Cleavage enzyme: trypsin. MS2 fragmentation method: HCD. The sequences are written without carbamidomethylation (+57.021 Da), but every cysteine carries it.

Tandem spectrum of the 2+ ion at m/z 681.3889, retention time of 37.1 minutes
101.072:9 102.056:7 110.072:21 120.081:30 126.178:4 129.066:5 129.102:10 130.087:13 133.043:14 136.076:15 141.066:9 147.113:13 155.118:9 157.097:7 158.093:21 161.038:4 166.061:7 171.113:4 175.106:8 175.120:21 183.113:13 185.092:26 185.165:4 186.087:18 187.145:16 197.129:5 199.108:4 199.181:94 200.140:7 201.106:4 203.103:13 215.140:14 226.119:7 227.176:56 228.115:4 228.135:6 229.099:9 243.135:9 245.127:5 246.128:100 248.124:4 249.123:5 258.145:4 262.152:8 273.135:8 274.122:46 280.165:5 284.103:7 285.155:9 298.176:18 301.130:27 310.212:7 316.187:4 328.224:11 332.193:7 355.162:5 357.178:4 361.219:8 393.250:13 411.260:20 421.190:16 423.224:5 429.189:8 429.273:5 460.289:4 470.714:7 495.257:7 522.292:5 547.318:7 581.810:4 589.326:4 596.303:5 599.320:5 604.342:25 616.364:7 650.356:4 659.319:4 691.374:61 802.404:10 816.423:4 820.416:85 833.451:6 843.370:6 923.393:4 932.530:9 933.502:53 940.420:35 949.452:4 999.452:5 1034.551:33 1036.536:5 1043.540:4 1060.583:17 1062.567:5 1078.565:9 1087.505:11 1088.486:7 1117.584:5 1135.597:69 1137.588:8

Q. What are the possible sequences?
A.
* LITTLESGSVVSR - 99%

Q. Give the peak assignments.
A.
102.056: Imm-E
158.093: y1-NH3
175.106: int. TT-CO
175.120: y1
185.092: int. TT-H2O
187.145: int. IT-CO
197.129: int. IT-H2O
199.181: a2
203.103: int. TT
215.140: int. IT
227.176: b2
243.135: int. LE
245.127: y2-NH3
262.152: y2
298.176: int. ITT-H2O
310.212: b3-H2O
316.187: int. ITT
328.224: b3
361.219: y3
411.260: b4-H2O
429.273: b4
460.289: y4
547.318: y5
604.342: y6
691.374: y7
802.404: y8-H2O
820.416: y8
933.502: y9
1034.551: y10
1117.584: y11-H2O
1135.597: y11